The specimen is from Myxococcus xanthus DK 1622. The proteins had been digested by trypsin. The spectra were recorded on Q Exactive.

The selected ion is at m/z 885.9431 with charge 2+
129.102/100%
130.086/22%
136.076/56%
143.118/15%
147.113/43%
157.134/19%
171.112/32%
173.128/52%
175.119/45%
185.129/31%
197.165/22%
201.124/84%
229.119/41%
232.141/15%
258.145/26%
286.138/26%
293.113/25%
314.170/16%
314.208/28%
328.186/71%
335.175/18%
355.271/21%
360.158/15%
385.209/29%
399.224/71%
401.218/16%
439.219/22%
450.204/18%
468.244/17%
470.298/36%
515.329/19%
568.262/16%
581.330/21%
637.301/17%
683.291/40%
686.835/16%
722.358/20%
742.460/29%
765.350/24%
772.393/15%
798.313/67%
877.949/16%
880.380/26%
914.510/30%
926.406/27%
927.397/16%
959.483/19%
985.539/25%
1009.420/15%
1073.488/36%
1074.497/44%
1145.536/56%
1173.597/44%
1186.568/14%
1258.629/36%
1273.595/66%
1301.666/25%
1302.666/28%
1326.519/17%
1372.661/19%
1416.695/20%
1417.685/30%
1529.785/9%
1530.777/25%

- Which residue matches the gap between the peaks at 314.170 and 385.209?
  Difference 71.039, in line with alanine (A) (residue mass 71.037).

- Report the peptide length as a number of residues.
  Its length is 16 residues.

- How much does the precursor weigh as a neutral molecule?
  1769.872 Da; that is (m/z − 1.00728) times 2.

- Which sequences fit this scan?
  ALEAQLADVNEELAER
Conf.: 90%

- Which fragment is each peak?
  {"y1": 175.119, "y8": 959.483, "y9": 1074.497, "y10": 1145.536, "y11": 1258.629, "b2": 185.129, "b3": 314.170, "b4": 385.209, "a2": 157.134}
Likely co-fragmented peptide: KLLDQGMAGDNIGALVR (2+), giving b3 355.271, b4 470.298, y5 515.329, y7 742.460, y9 914.510, y10 985.539, y13 1301.666, y14 1416.695, y15 1529.785